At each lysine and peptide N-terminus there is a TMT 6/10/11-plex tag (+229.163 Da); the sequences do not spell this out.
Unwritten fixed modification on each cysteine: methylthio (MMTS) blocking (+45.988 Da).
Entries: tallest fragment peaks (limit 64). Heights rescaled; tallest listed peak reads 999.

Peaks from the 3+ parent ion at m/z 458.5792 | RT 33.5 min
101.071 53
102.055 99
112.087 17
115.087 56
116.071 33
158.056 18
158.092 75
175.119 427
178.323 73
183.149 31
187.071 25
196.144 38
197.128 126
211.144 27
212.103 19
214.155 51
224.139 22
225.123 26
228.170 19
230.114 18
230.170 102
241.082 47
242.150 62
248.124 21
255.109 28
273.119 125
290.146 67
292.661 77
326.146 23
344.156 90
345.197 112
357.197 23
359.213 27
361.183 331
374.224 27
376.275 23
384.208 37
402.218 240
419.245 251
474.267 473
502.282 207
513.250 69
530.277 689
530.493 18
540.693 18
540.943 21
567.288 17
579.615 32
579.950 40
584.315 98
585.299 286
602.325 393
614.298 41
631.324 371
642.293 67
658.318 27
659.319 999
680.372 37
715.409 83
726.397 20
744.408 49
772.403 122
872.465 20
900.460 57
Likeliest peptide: DGQELQIADR (confident)
Modifications: only the fixed ones
Elemental formula: C54[13C]4H97N16[15N]O21
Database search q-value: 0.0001
Neutral mass: 1372.716 Da
Residues whose order the peaks leave open: none
Identified fragments: 101.071 [imm. Q], 102.055 [imm. E], 112.087 [imm. R-NH3], 158.092 [y1-NH3], 175.119 [y1], 187.071 [internal-AD], 214.155 [internal-LQ-CO], 230.170 [cleaved tag], 242.150 [internal-LQ], 273.119 [y2-NH3], 290.146 [y2], 292.661 [y5-H2O^2+], 344.156 [y3-NH3], 345.197 [b1], 361.183 [y3], 374.224 [a2], 384.208 [b2-H2O], 402.218 [b2], 474.267 [y4], 502.282 [a3], 513.250 [b3-NH3], 530.277 [b3], 584.315 [y5-H2O], 585.299 [y5-NH3], 602.325 [y5], 631.324 [a4], 642.293 [b4-NH3], 659.319 [b4], 715.409 [y6], 744.408 [a5], 772.403 [b5], 872.465 [a6], 900.460 [b6]

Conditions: The sample is from Mus musculus. Conditions of this sample: strain: C57BL/6J; material: quadriceps muscle; extract: TiO2 phosphopeptide enrichment (acetyl-lysine flow-through); sex: male; mixed groups: young, aged, aged + Corylin, pooled reference. The peptides come from proteins digested with trypsin. Acquisition instrument: Orbitrap Fusion Lumos.